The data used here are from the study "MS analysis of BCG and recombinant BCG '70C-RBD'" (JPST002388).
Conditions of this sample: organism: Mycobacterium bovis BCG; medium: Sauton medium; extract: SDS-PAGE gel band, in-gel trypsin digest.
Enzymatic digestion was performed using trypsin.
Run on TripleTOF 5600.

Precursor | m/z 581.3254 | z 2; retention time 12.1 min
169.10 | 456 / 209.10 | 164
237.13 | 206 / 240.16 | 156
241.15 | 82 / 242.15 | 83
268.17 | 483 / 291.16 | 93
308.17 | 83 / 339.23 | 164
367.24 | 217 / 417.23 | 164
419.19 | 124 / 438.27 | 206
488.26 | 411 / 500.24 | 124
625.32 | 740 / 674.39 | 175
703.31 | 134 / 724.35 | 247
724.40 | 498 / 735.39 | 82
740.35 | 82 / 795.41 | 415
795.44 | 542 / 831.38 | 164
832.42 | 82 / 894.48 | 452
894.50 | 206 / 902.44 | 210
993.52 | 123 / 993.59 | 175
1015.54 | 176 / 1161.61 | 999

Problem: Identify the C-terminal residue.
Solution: R (arginine).

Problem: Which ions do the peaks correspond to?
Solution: y4 417.23; y5 +A 488.26; y6 +H 625.32; y7 +V 724.40; y8 +A 795.41; y9 +V 894.48; y10 +V 993.59; b2 +PA 169.10; b3 +V 268.17; b4 +V 367.24; b5 +A 438.27; b7 +VH 674.39; a3 240.16; internal-HA 209.10; internal-VH 237.13

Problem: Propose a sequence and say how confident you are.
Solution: PAVVAVHAGNAR, very high

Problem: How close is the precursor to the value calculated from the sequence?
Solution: The calculated m/z comes out at 581.3280, for an error of -4.5 ppm.

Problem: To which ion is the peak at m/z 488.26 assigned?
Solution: You are looking at y5 at m/z 488.26, which corresponds to the last 5 residues (AGNAR), charge 1+.